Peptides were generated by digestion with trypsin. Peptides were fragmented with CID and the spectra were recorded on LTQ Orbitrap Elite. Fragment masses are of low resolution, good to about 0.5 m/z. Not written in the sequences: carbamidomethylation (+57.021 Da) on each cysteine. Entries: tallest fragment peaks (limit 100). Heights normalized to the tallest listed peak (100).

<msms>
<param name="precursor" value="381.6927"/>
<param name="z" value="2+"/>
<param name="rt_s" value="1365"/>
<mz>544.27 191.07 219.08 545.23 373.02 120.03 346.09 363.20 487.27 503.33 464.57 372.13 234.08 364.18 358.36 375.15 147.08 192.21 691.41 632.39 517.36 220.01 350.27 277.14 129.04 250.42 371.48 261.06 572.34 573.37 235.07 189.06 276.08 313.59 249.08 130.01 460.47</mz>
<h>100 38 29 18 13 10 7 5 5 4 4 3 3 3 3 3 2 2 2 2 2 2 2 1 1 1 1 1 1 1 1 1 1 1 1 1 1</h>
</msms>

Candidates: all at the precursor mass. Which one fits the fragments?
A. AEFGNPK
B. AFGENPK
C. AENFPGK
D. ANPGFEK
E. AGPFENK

Candidate B, AFGENPK.

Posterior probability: 98%
Fragment annotation:
m/z 147.08: y1+ +K
m/z 358.36: y3+ +NP
m/z 487.27: y4+ +E
m/z 544.27: y5+ +G
m/z 691.41: y6+ +F
m/z 346.09: y6++
m/z 219.08: b2+ +AF
m/z 191.07: a2+
m/z 373.02: prec-H2O++
m/z 120.03: Imm-F
m/z 545.23: y5+ isotope